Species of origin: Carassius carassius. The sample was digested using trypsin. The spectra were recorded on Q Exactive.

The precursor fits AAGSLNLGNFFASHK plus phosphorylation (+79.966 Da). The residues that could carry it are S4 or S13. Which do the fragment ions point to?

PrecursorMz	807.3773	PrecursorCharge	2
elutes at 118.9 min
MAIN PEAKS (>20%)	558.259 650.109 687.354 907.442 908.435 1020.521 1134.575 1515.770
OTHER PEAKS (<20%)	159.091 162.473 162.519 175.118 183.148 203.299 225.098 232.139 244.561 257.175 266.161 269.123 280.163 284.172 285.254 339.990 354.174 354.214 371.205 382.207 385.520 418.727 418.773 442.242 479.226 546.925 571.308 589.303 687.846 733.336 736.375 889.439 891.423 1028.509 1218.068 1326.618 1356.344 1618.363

Looking at y8 at 907.442, y9 at 1020.521 and y10 at 1134.575, the match is with S4, not with S13. Position of the modification: S4. Written out: AAGS[Phospho]LNLGNFFASHK.

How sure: very high, 99%
What each peak is: 284.172 = y2 +HK | 371.205 = y3 +S | 442.242 = y4 +A | 589.303 = y5 +F | 736.375 = y6 +F | 907.442 = y8 +GN | 1020.521 = y9 +L | 1134.575 = y10 +N | 266.161 = y2-H2O | 354.174 = y3-NH3 | 571.308 = y5-H2O | 889.439 = y8-H2O | 687.354 = y13-H3PO4++ | 269.123 = b4-H3PO4 | 382.207 = b5-H3PO4 | 225.098 = internal-SH